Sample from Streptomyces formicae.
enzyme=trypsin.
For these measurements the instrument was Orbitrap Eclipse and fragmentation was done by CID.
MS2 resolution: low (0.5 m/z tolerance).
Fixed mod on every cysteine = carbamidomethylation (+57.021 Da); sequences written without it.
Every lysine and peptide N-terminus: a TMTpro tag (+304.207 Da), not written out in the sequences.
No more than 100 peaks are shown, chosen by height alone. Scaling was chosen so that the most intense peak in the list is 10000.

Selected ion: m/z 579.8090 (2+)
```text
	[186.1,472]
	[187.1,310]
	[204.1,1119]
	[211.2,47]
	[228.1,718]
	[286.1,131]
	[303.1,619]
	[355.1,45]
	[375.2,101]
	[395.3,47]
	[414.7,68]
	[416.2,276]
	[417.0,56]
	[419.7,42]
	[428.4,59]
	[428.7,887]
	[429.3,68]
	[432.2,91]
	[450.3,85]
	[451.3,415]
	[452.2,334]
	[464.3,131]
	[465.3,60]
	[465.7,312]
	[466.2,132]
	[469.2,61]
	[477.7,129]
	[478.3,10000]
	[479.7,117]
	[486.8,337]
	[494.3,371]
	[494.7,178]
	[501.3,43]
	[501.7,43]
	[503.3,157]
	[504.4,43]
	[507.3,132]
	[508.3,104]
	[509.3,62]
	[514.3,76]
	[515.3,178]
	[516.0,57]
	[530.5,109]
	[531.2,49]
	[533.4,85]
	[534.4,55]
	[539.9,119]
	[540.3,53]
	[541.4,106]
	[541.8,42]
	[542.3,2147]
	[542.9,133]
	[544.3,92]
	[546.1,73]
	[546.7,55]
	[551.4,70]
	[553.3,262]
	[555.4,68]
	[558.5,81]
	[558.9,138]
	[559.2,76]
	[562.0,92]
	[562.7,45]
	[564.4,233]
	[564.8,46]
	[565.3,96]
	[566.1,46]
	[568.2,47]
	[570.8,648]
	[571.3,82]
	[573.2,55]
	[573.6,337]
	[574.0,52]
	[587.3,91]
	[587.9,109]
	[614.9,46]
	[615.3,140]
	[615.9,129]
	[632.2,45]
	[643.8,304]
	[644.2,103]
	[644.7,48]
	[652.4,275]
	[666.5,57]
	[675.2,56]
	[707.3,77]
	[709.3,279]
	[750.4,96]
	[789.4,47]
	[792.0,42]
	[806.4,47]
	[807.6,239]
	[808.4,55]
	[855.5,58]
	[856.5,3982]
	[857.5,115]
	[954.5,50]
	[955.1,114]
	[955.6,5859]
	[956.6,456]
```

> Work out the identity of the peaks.
204.1 y2+ +QG | 303.1 y3+ +V | 652.4 b3+ +FEA | 709.3 b4+ +G | 856.5 b5+ +F | 955.6 b6+ +V | 186.1 y2-H2O+ | 553.3 a2+ | 570.8 prec-H2O++ | 857.5 b5+ M+1 | 956.6 b6+ M+1

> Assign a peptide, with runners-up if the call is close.
  FEAGFVQG (high)